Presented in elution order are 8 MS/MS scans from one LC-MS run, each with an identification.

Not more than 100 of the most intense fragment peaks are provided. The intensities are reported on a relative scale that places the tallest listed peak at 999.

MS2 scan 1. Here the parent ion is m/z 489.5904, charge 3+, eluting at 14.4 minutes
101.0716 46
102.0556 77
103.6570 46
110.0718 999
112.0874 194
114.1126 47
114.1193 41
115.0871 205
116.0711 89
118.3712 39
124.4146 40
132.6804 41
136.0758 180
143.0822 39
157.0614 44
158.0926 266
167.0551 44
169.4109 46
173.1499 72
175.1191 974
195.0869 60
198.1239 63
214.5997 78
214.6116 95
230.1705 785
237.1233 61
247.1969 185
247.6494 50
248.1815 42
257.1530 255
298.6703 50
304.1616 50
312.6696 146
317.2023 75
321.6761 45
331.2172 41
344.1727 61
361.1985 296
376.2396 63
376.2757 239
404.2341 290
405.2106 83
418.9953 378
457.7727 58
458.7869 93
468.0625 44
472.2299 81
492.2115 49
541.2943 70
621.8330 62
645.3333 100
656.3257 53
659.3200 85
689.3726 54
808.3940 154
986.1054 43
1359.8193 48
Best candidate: [TMT6plex]-SSHTYTRTER (99%)
Modified residues: a TMT 6/10/11-plex tag on the N-terminus
Backbone bonds with an ion: 7 of 9
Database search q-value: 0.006
From protein: Filamin-C (Flnc, Q8VHX6)
Species: Mus musculus
Peak assignments: 102.06: imm E; 110.07: imm H; 112.09: imm R-NH3; 136.08: imm Y; 158.09: y1-NH3; 175.12: y1; 230.17: tag ion; 304.16: y2; 312.67: b4-H2O(2+); 317.20: b1; 321.68: b4(2+); 376.24: a2; 404.23: b2; 405.21: y3; 541.29: b3; 645.33: y5-NH3; 808.39: y6-NH3

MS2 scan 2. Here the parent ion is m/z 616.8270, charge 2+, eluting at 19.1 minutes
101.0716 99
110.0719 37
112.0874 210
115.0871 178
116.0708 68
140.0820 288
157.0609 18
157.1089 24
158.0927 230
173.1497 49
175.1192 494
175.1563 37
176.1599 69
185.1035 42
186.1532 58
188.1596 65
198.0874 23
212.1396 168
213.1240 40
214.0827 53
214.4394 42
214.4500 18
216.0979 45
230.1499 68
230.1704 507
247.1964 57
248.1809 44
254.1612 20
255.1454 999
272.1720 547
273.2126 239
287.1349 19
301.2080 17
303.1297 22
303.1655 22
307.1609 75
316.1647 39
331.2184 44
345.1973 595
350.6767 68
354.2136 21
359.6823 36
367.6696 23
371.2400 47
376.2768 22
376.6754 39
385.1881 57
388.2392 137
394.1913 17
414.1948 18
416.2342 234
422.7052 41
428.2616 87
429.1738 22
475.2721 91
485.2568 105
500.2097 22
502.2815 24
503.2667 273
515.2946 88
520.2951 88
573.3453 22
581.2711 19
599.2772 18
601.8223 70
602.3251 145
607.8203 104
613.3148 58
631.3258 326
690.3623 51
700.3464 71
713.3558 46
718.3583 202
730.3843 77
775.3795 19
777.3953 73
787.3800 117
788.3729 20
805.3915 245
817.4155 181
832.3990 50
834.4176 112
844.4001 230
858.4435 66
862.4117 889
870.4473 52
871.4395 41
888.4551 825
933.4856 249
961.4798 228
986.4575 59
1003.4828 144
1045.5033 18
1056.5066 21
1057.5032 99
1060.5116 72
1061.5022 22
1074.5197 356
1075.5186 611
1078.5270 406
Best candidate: [TMT6plex]-DASQSSGVPR (99%)
Modified residues: a TMT 6/10/11-plex tag on the N-terminus
Backbone bonds with an ion: 9 of 9
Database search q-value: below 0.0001
From protein: Proline rich basic protein 1 (Prob1, A0A087WR45)
Species: Mus musculus
Peak assignments: 101.07: imm Q; 112.09: imm R-NH3; 157.11: y1-H2O; 158.09: y1-NH3; 175.12: y1; 198.09: internal-SQ-H2O; 216.10: internal-SQ; 230.17: tag ion; 254.16: y2-H2O; 255.15: y2-NH3; 272.17: y2; 287.13: internal-ASQ; 303.13: internal-SQS; 345.20: b1; 354.21: y3-NH3; 371.24: y3; 388.24: a2; 416.23: b2; 428.26: y4; 475.27: a3; 485.26: b3-H2O; 503.27: b3; 515.29: y5; 602.33: y6; 607.82: precursor-H2O(2+); 613.31: b4-H2O; 631.33: b4; 690.36: a5; 700.35: b5-H2O; 713.36: y7-NH3; 718.36: b5; 730.38: y7; 777.40: a6; 787.38: b6-H2O; 805.39: b6; 817.42: y8; 834.42: a7; 844.40: b7-H2O; 862.41: b7; 870.45: y9-H2O; 888.46: y9; 933.49: a8; 961.48: b8

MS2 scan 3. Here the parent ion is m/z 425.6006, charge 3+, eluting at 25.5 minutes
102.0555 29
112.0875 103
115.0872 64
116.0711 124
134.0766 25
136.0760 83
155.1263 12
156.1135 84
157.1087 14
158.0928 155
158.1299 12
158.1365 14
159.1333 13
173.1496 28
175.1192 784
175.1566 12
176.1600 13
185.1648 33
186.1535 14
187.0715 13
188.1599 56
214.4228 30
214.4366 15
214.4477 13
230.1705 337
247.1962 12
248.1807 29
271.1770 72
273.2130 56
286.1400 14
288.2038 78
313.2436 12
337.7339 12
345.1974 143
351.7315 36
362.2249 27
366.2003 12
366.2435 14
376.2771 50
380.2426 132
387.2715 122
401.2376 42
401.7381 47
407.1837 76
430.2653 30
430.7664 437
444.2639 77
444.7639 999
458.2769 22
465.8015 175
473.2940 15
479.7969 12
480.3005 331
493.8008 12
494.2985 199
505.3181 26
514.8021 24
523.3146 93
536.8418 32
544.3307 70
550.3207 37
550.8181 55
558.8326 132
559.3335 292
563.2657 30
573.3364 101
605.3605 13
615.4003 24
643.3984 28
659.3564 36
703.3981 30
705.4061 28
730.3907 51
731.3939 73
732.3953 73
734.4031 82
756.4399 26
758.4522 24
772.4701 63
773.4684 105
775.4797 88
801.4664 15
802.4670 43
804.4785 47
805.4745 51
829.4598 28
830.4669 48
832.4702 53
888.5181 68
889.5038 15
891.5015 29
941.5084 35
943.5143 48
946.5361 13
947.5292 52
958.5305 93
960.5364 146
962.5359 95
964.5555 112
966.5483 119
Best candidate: [TMT6plex]-DK[TMT6plex]GEVIR (99%)
Modified residues: a TMT 6/10/11-plex tag on the N-terminus and a TMT 6/10/11-plex tag on K2
Backbone bonds with an ion: 6 of 6
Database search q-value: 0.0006
From protein: Titin (Ttn, A2ASS6)
Species: Mus musculus
Peak assignments: 102.06: imm E; 112.09: imm R-NH3; 157.11: y1-H2O; 158.09: y1-NH3; 175.12: y1; 230.17: tag ion; 271.18: y2-NH3; 286.14: internal-GEV; 288.20: y2; 345.20: b1; 351.73: b2(2+); 380.24: b3(2+); 387.27: y3; 444.76: b4(2+); 465.80: y6(2+); 494.30: b5(2+); 544.33: internal-K[TMT6plex]GE; 573.34: y5; 643.40: internal-K[TMT6plex]GEV; 888.52: b4

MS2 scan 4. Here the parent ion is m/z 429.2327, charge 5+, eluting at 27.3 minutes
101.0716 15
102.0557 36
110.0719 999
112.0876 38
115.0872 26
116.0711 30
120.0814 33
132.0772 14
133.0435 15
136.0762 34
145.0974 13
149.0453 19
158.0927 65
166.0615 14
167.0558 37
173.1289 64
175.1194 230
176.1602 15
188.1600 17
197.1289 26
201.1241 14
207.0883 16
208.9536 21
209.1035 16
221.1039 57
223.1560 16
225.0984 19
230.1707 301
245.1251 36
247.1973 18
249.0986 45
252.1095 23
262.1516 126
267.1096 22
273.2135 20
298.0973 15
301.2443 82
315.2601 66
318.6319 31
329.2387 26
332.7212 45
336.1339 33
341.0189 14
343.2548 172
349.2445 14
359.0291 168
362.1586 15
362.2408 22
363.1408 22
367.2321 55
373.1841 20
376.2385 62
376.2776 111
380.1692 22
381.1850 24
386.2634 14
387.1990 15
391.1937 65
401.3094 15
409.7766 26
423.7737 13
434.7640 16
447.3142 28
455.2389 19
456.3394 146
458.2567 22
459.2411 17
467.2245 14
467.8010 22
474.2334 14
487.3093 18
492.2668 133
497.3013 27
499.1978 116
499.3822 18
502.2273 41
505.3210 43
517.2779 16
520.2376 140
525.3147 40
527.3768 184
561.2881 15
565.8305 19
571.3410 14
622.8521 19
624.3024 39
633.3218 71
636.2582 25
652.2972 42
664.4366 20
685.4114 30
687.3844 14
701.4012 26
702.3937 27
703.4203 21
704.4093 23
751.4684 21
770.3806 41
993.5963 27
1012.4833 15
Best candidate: [TMT6plex]-ILAHSIEHNQHIEESR (99%)
Modified residues: a TMT 6/10/11-plex tag on the N-terminus
Backbone bonds with an ion: 14 of 15
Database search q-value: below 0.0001
Peak assignments: 101.07: imm Q; 102.06: imm E; 110.07: imm H; 112.09: imm R-NH3; 158.09: y1-NH3; 173.13: internal-SI-CO; 175.12: y1; 201.12: internal-SI; 207.09: internal-HS-H2O; 209.10: internal-AH; 225.10: internal-HS; 230.17: tag ion; 245.13: y2-NH3; 249.10: internal-EH-H2O; 252.11: y4-NH3(2+); 262.15: y2; 267.11: internal-EH; 315.26: a1; 332.72: b4(2+); 343.25: b1; 367.23: b5-H2O(2+); 373.18: y3-H2O; 376.24: b5(2+); 380.17: internal-HNQ; 391.19: y3; 423.77: b6-H2O(2+); 456.34: b2; 458.26: b10(3+); 467.22: internal-HSIE; 497.30: b7(2+); 499.38: a3; 502.23: y4-H2O; 520.24: y4; 527.38: b3; 565.83: b8(2+); 622.85: b9(2+); 633.32: y5; 664.44: b4; 751.47: b5; 770.38: y6; 993.60: b7; 1012.48: y8

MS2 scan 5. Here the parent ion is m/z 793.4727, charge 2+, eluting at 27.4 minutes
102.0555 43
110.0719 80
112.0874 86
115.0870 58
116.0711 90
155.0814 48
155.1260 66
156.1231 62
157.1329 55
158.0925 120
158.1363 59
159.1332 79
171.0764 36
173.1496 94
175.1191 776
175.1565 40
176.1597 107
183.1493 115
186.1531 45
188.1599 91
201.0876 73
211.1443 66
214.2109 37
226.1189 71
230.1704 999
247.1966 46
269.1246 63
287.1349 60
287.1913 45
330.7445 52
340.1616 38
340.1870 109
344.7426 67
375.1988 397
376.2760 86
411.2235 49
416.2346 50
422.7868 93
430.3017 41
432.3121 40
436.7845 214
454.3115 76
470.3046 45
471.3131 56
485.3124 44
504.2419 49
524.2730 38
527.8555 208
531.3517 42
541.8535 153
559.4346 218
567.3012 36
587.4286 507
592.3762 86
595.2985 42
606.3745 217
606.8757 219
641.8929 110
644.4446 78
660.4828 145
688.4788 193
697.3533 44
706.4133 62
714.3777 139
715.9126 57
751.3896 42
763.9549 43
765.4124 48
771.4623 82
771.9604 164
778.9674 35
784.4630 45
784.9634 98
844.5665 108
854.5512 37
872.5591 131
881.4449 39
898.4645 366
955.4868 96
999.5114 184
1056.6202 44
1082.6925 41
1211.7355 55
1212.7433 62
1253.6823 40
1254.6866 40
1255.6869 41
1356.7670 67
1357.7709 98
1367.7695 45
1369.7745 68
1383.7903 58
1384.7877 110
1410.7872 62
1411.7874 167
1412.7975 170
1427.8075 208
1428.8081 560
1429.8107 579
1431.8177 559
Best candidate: [TMT6plex]-K[TMT6plex]TPSPIEAER (99%)
Modified residues: a TMT 6/10/11-plex tag on the N-terminus and a TMT 6/10/11-plex tag on K1
Backbone bonds with an ion: 8 of 9
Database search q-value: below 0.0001
From protein: Titin (Ttn, A2ASS6)
Species: Mus musculus
Peak assignments: 102.06: imm E; 112.09: imm R-NH3; 158.09: y1-NH3; 175.12: y1; 230.17: tag ion; 287.13: y2-NH3; 340.19: internal-PIE; 375.20: y3; 411.22: internal-PIEA; 485.31: b5(2+); 504.24: y4; 524.27: internal-PSPIE; 541.85: b6(2+); 559.43: a1; 587.43: b1; 606.37: b7(2+); 606.88: b7(2+) 13C; 641.89: b8(2+); 660.48: a2; 688.48: b2; 697.35: y6-NH3; 706.41: b9(2+); 714.38: y6; 784.46: precursor-H2O(2+); 784.96: precursor-NH3(2+); 844.57: a4; 854.55: b4-H2O; 872.56: b4; 881.44: y8-NH3; 898.46: y8; 999.51: y9; 1082.69: b6; 1211.74: b7; 1212.74: b7 13C

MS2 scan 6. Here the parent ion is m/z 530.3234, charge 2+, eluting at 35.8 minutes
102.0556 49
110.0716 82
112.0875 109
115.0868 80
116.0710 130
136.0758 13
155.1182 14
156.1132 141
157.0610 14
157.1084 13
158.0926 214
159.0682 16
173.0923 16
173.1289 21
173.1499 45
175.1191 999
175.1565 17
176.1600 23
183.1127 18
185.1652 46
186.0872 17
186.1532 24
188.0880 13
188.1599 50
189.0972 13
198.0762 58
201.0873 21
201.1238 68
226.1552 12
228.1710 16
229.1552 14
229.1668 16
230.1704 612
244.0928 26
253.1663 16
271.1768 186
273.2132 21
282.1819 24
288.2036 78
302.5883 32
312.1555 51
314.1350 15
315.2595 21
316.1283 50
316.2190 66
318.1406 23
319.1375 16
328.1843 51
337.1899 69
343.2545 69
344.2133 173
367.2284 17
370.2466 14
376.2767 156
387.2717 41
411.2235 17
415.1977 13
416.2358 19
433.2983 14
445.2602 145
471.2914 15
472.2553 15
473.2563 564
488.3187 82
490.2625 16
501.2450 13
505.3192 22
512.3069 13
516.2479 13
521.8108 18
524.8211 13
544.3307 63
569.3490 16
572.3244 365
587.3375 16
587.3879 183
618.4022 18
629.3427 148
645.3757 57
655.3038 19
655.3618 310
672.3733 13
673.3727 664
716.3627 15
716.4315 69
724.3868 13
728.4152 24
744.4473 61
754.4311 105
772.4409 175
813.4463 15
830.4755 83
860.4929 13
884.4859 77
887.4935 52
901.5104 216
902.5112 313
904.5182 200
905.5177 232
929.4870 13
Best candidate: [TMT6plex]-NEVTVLR (99%)
Modified residues: a TMT 6/10/11-plex tag on the N-terminus
Backbone bonds with an ion: 6 of 6
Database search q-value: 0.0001
From protein: CAP-Gly domain-containing linker protein 1 (Clip1, Q922J3)
Species: Mus musculus
Peak assignments: 102.06: imm E; 112.09: imm R-NH3; 157.11: y1-H2O; 158.09: y1-NH3; 173.13: internal-VT-CO; 175.12: y1; 183.11: internal-VT-H2O; 201.12: internal-VT; 230.17: tag ion; 271.18: y2-NH3; 288.20: y2; 316.22: a1; 344.21: b1; 370.25: y3-NH3; 387.27: y3; 445.26: a2; 471.29: y4-NH3; 473.26: b2; 488.32: y4; 521.81: precursor-NH3(2+); 544.33: a3; 572.32: b3; 587.39: y5; 645.38: a4; 655.36: b4-H2O; 673.37: b4; 716.43: y6; 744.45: a5; 754.43: b5-H2O; 772.44: b5

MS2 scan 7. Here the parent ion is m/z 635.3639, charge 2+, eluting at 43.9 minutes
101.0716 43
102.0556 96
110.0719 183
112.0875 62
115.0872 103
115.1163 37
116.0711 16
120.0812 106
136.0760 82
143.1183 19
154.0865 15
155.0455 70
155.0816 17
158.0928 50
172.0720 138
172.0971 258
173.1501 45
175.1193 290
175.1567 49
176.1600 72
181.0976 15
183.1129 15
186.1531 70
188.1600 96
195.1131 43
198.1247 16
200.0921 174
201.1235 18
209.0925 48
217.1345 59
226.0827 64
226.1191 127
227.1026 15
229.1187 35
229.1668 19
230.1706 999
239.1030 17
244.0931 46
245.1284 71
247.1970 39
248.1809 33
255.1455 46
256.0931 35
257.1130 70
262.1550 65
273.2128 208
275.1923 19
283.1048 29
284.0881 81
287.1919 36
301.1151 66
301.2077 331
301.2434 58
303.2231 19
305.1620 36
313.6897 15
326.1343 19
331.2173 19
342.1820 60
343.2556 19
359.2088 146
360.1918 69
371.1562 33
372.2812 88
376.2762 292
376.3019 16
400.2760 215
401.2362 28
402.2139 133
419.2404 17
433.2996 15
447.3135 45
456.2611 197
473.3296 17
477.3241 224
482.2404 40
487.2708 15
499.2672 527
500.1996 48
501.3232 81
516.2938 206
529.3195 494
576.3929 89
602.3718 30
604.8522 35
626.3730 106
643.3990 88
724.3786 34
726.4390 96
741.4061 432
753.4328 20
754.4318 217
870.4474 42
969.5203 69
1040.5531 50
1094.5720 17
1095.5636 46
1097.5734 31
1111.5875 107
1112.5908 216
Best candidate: [TMT6plex]-AVEPQPPFR (99%)
Modified residues: a TMT 6/10/11-plex tag on the N-terminus
Backbone bonds with an ion: 7 of 8
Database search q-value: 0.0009
From protein: Lysyl oxidase homolog 1 (Loxl1, P97873)
Species: Mus musculus
Peak assignments: 101.07: imm Q; 102.06: imm E; 112.09: imm R-NH3; 120.08: imm F; 158.09: y1-NH3; 175.12: y1; 230.17: tag ion; 273.21: a1; 301.21: b1; 305.16: y2-NH3; 342.18: internal-PPF; 372.28: a2; 400.28: b2; 402.21: y3-NH3; 419.24: y3; 499.27: y4-NH3; 501.32: a3; 516.29: y4; 529.32: b3; 626.37: b4; 724.38: y6-NH3; 726.44: a5; 741.41: y6; 754.43: b5; 870.45: y7; 969.52: y8

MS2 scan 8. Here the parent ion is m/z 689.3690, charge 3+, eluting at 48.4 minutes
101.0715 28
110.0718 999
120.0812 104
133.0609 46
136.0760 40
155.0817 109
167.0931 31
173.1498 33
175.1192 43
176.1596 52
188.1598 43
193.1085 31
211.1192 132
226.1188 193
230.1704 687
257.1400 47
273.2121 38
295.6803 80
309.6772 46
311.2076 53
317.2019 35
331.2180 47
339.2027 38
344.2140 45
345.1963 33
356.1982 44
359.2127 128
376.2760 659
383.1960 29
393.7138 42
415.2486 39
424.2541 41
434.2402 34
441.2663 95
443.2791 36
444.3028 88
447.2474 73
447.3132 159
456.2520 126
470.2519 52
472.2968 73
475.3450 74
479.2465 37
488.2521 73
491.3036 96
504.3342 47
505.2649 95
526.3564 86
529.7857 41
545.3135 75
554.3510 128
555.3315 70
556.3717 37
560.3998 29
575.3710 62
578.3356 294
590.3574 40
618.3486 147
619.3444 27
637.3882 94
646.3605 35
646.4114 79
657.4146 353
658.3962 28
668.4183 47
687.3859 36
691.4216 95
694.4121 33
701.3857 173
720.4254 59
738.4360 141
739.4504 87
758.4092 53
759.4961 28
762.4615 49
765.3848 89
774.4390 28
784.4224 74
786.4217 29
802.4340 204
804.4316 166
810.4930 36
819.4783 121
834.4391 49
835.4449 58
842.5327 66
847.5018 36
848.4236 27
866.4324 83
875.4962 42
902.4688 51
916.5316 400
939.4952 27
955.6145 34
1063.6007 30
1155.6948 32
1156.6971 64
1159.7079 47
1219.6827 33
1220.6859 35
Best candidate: [TMT6plex]-M[Oxidation]QIM[Oxidation]THFPGAISDK[TMT6plex] (99%)
Modified residues: a TMT 6/10/11-plex tag on the N-terminus, oxidation on M1, oxidation on M4 and a TMT 6/10/11-plex tag on K14
Backbone bonds with an ion: 12 of 13
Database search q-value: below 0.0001
From protein: D-beta-hydroxybutyrate dehydrogenase, mitochondrial (Bdh1, Q80XN0)
Species: Mus musculus
Peak assignments: 101.07: imm Q; 110.07: imm H; 120.08: imm F; 226.12: internal-PGA; 230.17: tag ion; 339.20: internal-PGAI; 376.28: y1; 441.27: b2-CH4SO; 491.30: y2; 505.26: b2; 554.35: b3-CH4SO; 578.34: y3; 590.36: a3; 618.35: b3; 691.42: y4; 701.39: b4-CH4SO; 762.46: y5; 765.38: b4; 802.43: b5-CH4SO; 819.48: y6; 848.42: b5-H2O; 866.43: b5; 916.53: y7; 939.50: b6-CH4SO; 1063.60: y8

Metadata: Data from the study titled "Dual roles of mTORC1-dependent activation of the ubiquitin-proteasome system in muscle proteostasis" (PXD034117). Species: Mus musculus. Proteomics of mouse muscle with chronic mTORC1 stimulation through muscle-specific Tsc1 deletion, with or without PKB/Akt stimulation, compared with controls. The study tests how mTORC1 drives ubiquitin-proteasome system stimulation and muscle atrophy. The sample: material: skeletal muscle. Cleavage enzyme: trypsin. Analysis was carried out on Q Exactive HF.